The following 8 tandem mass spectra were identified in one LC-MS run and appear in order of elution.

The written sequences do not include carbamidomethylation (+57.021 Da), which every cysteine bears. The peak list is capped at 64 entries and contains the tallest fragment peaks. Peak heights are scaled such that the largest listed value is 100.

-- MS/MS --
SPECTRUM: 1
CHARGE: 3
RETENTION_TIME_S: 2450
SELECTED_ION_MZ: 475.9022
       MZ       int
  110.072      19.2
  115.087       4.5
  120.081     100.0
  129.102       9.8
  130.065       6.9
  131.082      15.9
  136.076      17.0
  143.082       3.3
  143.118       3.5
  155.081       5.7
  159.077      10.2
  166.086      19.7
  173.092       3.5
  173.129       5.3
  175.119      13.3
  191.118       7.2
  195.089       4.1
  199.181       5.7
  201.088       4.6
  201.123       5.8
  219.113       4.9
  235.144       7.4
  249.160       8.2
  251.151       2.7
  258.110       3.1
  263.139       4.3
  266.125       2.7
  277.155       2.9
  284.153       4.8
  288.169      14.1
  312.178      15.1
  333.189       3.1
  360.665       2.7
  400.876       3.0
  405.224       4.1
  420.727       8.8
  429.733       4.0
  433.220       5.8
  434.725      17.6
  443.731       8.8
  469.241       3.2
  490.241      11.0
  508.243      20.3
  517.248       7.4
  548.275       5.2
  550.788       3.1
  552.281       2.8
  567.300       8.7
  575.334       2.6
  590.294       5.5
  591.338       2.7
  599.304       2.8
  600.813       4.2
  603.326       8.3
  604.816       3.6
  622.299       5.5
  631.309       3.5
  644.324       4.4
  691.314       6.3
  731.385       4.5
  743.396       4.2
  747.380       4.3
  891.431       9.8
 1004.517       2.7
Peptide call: EALHGLAGHM[Oxidation]INF - 90%
Fragment annotation: H immonium 110.07 | F immonium 120.08 | y1+ 166.09 | a2+ 173.09 | internal-HG 195.09 | b2+ 201.09 | internal-LH 251.15 | internal-AGH 266.13 | b4-H2O+ 433.22 | b9-H2O++ 434.73 | b9++ 443.73 | b5-H2O+ 490.24 | b10++ 517.25 | b6-H2O+ 603.33 | b12-NH3++ 622.30 | b8-H2O+ 731.39

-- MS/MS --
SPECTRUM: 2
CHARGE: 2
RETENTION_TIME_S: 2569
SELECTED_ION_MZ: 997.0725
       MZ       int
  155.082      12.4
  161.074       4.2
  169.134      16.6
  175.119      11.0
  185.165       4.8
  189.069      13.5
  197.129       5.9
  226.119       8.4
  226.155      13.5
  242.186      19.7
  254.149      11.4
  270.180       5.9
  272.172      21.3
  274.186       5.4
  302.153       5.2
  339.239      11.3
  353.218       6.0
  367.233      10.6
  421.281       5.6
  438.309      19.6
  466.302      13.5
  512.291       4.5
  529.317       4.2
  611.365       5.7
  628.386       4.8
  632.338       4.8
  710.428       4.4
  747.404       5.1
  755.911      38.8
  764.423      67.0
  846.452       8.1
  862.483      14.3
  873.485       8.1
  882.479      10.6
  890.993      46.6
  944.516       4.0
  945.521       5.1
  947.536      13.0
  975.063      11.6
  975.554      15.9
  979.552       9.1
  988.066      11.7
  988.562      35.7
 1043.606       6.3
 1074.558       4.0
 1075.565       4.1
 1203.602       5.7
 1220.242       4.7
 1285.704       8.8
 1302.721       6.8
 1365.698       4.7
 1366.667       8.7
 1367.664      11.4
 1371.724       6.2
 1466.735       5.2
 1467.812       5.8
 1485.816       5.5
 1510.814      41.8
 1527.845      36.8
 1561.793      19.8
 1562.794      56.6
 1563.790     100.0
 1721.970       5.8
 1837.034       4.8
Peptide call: VLGPVPQGGQGLYVVTRPR - 99%
Fragment annotation: internal-GP 155.08 | internal-PV-CO 169.13 | y1+ 175.12 | a2+ 185.17 | internal-PV 197.13 | internal-PQ 226.12 | a3+ 242.19 | internal-GPV 254.15 | b3+ 270.18 | y2+ 272.17 | a4+ 339.24 | b4+ 367.23 | a5+ 438.31 | b5+ 466.30 | y4-NH3+ 512.29 | y4+ 529.32 | y5-NH3+ 611.37 | y5+ 628.39 | y6-NH3+ 710.43 | y14-NH3++ 755.91 | y14++ 764.42 | y16++ 862.48 | y7-NH3+ 873.49 | y17-NH3++ 882.48 | y17++ 890.99 | y18++ 947.54 | prec-H2O++ 988.07 | prec-NH3++ 988.56 | y9-NH3+ 1043.61 | y12-NH3+ 1285.70 | y12+ 1302.72 | y14-NH3+ 1510.81 | y14+ 1527.85 | b17+ 1721.97
Apparently also in the isolation window: GMLKPVYEEAQLGTAEVR, 2+, precursor 996.02. Ions: b2+ 189.07 | y2+ 274.19 | b3+ 302.15 | y6+ 632.34 | y9+ 944.52 | y14+ 1561.79

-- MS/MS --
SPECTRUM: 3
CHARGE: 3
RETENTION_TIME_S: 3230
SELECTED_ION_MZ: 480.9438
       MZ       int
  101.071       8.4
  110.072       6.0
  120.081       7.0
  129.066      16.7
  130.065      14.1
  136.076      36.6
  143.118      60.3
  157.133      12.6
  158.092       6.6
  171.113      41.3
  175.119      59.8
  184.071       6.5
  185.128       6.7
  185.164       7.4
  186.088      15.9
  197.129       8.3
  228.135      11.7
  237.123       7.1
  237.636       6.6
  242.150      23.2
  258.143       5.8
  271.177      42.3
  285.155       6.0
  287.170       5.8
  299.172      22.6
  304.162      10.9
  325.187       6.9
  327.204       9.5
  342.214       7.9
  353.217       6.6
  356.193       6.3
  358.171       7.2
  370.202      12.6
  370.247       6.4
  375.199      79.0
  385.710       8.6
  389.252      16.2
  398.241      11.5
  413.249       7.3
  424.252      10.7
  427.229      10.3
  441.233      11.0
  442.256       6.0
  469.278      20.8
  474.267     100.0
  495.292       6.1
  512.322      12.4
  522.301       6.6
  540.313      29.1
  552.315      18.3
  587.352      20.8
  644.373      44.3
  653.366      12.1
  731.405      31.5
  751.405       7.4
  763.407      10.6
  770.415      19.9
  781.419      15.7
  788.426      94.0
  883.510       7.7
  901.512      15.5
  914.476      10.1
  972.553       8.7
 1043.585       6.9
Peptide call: AGGIVAALGSGLVAER - 99%
Fragment annotation: a2+ 101.07 | b2+ 129.07 | internal-GI-CO 143.12 | internal-AL-CO 157.13 | a3+ 158.09 | internal-GI 171.11 | y1+ 175.12 | internal-AL 185.13 | b3+ 186.09 | internal-GGI 228.14 | y4++ 237.64 | internal-VAA 242.15 | internal-LGS 258.14 | a4+ 271.18 | b4+ 299.17 | y2+ 304.16 | internal-GGIV 327.20 | y3-NH3+ 358.17 | a5+ 370.25 | y3+ 375.20 | y8-H2O++ 385.71 | b5+ 398.24 | y9-H2O++ 442.26 | b6+ 469.28 | y4+ 474.27 | a7+ 512.32 | y11++ 522.30 | b7+ 540.31 | y5+ 587.35 | y6+ 644.37 | y7+ 731.41 | y8-H2O+ 770.42 | y8+ 788.43 | y9+ 901.51 | y10+ 972.55 | y11+ 1043.59

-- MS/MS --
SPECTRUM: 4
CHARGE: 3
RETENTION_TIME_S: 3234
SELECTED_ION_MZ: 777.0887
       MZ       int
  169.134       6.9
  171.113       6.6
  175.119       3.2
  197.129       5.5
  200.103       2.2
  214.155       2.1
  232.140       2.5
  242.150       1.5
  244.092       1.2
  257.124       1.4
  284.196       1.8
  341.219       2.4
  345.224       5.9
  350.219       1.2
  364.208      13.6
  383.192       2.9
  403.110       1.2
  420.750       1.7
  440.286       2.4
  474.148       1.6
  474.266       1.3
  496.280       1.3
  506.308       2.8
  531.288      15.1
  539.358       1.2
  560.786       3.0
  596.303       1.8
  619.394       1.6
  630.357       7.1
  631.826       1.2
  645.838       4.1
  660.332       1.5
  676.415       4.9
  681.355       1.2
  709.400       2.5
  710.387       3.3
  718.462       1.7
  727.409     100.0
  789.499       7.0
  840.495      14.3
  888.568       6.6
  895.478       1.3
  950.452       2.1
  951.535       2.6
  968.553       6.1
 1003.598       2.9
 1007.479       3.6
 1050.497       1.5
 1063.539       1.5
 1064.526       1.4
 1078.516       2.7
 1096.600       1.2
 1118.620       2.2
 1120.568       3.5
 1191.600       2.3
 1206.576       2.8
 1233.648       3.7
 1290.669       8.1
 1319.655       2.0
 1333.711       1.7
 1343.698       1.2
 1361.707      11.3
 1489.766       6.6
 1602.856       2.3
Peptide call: AVIGVVHIVDDDGAQLPVGEIGR - 99%
Fragment annotation: internal-PV-CO 169.13 | b2+ 171.11 | y1+ 175.12 | internal-PV 197.13 | internal-AQ 200.10 | internal-QL-CO 214.16 | y2+ 232.14 | internal-QL 242.15 | internal-DGA 244.09 | internal-GAQ 257.12 | b3+ 284.20 | b4+ 341.22 | y3+ 345.22 | internal-VHI 350.22 | y7++ 364.21 | internal-PVGE 383.19 | internal-DDDG 403.11 | y8++ 420.75 | b5+ 440.29 | y4+ 474.27 | internal-PVGEI 496.28 | y5+ 531.29 | b6+ 539.36 | y6+ 630.36 | b13++ 645.84 | b7+ 676.42 | b14++ 681.36 | y7-H2O+ 709.40 | y7-NH3+ 710.39 | y7+ 727.41 | b8+ 789.50 | y8+ 840.50 | b9+ 888.57 | y9+ 968.55 | b10+ 1003.60 | b11+ 1118.62 | b12+ 1233.65 | b13+ 1290.67 | a14+ 1333.71 | b14-H2O+ 1343.70 | b14+ 1361.71 | b15+ 1489.77 | b16+ 1602.86

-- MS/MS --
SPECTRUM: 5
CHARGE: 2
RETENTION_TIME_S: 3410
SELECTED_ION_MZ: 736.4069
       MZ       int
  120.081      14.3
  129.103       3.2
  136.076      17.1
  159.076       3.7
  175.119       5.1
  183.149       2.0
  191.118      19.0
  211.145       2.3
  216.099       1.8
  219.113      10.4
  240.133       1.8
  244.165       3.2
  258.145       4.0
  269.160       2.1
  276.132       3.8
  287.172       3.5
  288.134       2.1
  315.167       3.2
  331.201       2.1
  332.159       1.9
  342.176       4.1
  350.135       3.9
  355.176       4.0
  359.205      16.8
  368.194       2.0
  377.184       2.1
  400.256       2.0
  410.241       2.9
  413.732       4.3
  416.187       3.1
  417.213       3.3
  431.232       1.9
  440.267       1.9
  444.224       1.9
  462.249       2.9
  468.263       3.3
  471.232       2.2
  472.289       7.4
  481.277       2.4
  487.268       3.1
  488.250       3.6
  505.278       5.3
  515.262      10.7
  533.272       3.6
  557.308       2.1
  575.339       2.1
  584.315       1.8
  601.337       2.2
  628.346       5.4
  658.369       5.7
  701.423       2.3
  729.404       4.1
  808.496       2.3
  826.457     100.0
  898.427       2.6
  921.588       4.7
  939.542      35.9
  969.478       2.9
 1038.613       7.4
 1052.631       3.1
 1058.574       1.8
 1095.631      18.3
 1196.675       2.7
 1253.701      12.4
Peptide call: AFGTGVLPAWLPSR - 99%
Fragment annotation: F immonium 120.08 | internal-GT 159.08 | y1+ 175.12 | internal-LP-CO 183.15 | a2+ 191.12 | internal-LP 211.15 | internal-GTG 216.10 | b2+ 219.11 | internal-TGV-H2O 240.13 | internal-TGV 258.15 | b3+ 276.13 | internal-GTGV 315.17 | y3-NH3+ 342.18 | internal-PAW 355.18 | y3+ 359.21 | b4+ 377.18 | y7++ 413.73 | internal-LPAW 468.26 | y4+ 472.29 | a6+ 505.28 | b6-H2O+ 515.26 | b6+ 533.27 | b7-H2O+ 628.35 | y5+ 658.37 | y6+ 729.40 | y7+ 826.46 | y8+ 939.54 | y9+ 1038.61 | y10+ 1095.63 | y11+ 1196.68 | y12+ 1253.70

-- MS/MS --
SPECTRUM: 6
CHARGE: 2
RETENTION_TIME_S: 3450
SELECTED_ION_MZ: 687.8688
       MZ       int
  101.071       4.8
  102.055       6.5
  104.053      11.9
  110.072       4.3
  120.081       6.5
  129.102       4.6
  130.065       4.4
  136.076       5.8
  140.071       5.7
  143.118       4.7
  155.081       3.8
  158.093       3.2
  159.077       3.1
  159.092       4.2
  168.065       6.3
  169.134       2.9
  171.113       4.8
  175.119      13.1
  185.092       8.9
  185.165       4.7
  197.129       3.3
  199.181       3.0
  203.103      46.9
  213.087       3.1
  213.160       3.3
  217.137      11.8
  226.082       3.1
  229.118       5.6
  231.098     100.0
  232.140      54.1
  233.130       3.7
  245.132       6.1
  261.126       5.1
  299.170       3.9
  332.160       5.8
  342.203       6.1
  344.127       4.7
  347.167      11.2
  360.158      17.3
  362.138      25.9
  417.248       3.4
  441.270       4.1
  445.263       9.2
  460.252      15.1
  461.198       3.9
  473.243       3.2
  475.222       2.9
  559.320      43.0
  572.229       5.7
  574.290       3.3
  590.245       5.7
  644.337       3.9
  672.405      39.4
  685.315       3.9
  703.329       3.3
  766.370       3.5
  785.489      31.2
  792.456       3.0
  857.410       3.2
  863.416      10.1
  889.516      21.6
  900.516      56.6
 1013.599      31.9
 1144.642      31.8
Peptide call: TEMLDLIVIDGR - 99%
Fragment annotation: E immonium 102.06 | M immonium 104.05 | y1-NH3+ 158.09 | y1+ 175.12 | internal-IV-CO 185.17 | a2+ 203.10 | b2-H2O+ 213.09 | internal-IV 213.16 | internal-ML-CO 217.14 | internal-LD 229.12 | b2+ 231.10 | y2+ 232.14 | internal-ML 245.13 | internal-LDL 342.20 | b3-H2O+ 344.13 | y3+ 347.17 | internal-MLD 360.16 | b3+ 362.14 | internal-DLIV 441.27 | y4+ 460.25 | internal-MLDL 473.24 | b4+ 475.22 | y5+ 559.32 | b5+ 590.25 | y6+ 672.41 | b6+ 703.33 | y7+ 785.49 | y8+ 900.52 | y9+ 1013.60 | y10+ 1144.64

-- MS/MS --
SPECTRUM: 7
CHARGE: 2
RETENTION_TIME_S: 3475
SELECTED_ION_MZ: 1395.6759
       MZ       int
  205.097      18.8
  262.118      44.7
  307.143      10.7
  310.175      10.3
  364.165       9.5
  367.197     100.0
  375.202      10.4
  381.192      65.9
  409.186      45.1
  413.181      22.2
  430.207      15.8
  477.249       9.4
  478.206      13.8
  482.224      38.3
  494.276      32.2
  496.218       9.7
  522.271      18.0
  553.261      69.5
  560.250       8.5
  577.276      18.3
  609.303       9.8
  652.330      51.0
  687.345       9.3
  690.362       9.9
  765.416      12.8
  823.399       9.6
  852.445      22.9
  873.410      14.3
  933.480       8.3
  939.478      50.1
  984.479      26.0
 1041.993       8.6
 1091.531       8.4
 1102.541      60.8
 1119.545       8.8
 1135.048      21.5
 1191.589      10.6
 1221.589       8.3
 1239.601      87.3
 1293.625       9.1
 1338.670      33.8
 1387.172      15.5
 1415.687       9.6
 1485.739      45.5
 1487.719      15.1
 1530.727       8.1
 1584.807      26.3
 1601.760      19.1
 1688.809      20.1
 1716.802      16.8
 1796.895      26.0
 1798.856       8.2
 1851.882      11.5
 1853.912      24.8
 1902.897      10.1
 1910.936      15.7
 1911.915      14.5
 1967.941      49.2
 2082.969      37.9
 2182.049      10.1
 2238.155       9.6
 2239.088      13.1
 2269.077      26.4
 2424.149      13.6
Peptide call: GFGFISVDGGGPDVFVHYSSIVADGYK - 99%
Fragment annotation: b2+ 205.10 | b3+ 262.12 | y2+ 310.18 | y3+ 367.20 | a4+ 381.19 | b4+ 409.19 | y4+ 482.22 | a5+ 494.28 | b5+ 522.27 | y5+ 553.26 | b6+ 609.30 | y6+ 652.33 | b7-H2O+ 690.36 | y7+ 765.42 | b8+ 823.40 | y8+ 852.45 | y9+ 939.48 | y19++ 984.48 | y20++ 1041.99 | y10+ 1102.54 | b22++ 1119.55 | y22++ 1135.05 | y23++ 1191.59 | y11-H2O+ 1221.59 | y11+ 1239.60 | y25++ 1293.63 | y12+ 1338.67 | prec-NH3++ 1387.17 | y13+ 1485.74 | y14+ 1584.81 | b17+ 1688.81 | y16+ 1796.90 | b18+ 1851.88 | y17+ 1853.91 | y18+ 1910.94 | y19+ 1967.94 | y20+ 2082.97 | y21+ 2182.05 | y22+ 2269.08 | b24+ 2424.15

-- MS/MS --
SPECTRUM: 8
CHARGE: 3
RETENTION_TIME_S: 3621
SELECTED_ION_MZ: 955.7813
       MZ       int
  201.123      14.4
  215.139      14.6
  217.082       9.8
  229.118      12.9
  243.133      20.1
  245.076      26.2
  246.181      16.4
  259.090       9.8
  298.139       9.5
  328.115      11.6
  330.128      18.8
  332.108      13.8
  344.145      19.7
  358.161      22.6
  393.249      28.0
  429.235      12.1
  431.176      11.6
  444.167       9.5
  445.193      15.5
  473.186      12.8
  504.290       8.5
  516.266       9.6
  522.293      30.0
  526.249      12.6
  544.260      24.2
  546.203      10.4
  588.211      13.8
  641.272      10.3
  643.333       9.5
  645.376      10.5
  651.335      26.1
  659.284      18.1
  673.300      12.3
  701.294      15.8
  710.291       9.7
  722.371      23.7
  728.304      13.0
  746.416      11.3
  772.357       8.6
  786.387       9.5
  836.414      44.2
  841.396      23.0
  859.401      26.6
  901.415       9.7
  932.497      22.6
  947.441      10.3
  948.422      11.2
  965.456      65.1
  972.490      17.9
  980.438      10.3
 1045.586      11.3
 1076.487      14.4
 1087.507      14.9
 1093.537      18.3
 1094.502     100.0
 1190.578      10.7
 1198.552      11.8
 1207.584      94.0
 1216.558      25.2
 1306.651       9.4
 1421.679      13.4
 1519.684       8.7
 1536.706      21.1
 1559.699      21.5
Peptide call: LSEDVDSLLDEIDDVLEENAEEFVK - 99%
Fragment annotation: b2+ 201.12 | internal-EI-CO 215.14 | internal-SE 217.08 | internal-LD 229.12 | internal-EI 243.13 | internal-ED 245.08 | y2+ 246.18 | internal-EE 259.09 | internal-DVD 330.13 | internal-SED 332.11 | internal-EDV 344.15 | internal-LDE 358.16 | y3+ 393.25 | internal-DSLL 429.24 | internal-SEDV 431.18 | b4+ 445.19 | internal-DEID 473.19 | a5+ 516.27 | y4+ 522.29 | b5-H2O+ 526.25 | b5+ 544.26 | b6-H2O+ 641.27 | y5+ 651.34 | b6+ 659.28 | y6+ 722.37 | b7-H2O+ 728.30 | y7+ 836.41 | b8-H2O+ 841.40 | b8+ 859.40 | y16++ 947.44 | y8-NH3+ 948.42 | y8+ 965.46 | b9+ 972.49 | y9-H2O+ 1076.49 | b10+ 1087.51 | y9+ 1094.50 | b11-H2O+ 1198.55 | y10+ 1207.58 | b11+ 1216.56 | y11+ 1306.65 | y12+ 1421.68 | y13-NH3+ 1519.68 | y13+ 1536.71 | b14+ 1559.70
Apparently also in the isolation window: AEIDHWIDLPDDVQTALWTAAATVGR, 3+, precursor 955.48. Ions: y8+ 746.42 | y9+ 932.50 | y10+ 1045.59 | b9+ 1093.54 | b10+ 1190.58

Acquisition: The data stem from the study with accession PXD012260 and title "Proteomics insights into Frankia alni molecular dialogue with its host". Sample source (organism): Frankia alni ACN14a. Digestion was done with trypsin. Acquired on Q Exactive.